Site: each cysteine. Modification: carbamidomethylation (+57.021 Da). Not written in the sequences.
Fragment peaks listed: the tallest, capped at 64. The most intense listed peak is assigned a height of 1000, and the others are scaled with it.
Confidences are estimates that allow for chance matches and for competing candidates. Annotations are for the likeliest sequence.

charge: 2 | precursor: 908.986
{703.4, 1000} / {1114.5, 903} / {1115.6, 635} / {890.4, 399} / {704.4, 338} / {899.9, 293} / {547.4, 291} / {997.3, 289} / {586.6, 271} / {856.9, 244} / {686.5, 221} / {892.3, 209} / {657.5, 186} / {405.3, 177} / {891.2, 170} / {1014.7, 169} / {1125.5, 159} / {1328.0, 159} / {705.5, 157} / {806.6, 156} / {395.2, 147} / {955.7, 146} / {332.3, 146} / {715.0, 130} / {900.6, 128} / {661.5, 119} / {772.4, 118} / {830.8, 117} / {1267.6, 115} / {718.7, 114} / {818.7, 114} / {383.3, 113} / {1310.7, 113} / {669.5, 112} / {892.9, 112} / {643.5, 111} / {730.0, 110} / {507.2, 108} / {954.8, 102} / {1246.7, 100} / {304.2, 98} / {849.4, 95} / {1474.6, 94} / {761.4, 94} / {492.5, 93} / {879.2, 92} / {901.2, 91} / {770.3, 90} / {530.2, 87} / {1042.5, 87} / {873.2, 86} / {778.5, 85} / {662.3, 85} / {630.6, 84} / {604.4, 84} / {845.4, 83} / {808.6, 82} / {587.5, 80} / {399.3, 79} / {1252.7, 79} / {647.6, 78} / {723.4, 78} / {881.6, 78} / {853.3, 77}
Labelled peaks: [(304.2, "y2"), (703.4, "y6"), (818.7, "y7"), (1014.7, "y9"), (1328.0, "y13"), (547.4, "b6"), (604.4, "b7"), (1114.5, "b12"), (686.5, "y6-NH3"), (1252.7, "y12-H2O"), (657.5, "b8-H2O"), (647.6, "a8"), (704.4, "y6 13C"), (1115.6, "b12 13C")]
Candidates:
1) AASIFGGAKPVDTAARER	confident, 99%
Share of listed intensity explained: 40%
Protein: Eukaryotic translation initiation factor 4B (Eif4b, Q8BGD9)
Protein's organism: Mus musculus
Neutral mass: 1815.957 Da
Order not shown by the fragments: A1-F5, A8-K9, P10-V11, T13-R16, E17-R18

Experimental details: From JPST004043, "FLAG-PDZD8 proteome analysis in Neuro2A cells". The sample was obtained from Mus musculus. Experimental condition: strain: Neuro2A; material: anti-FLAG immunoprecipitate from whole cell extract; extract: anti-FLAG affinity purification, SDS-PAGE. The digest was prepared with trypsin. These spectra were measured on LTQ Orbitrap. Fragments were measured at unit resolution, so match them within 0.5 m/z.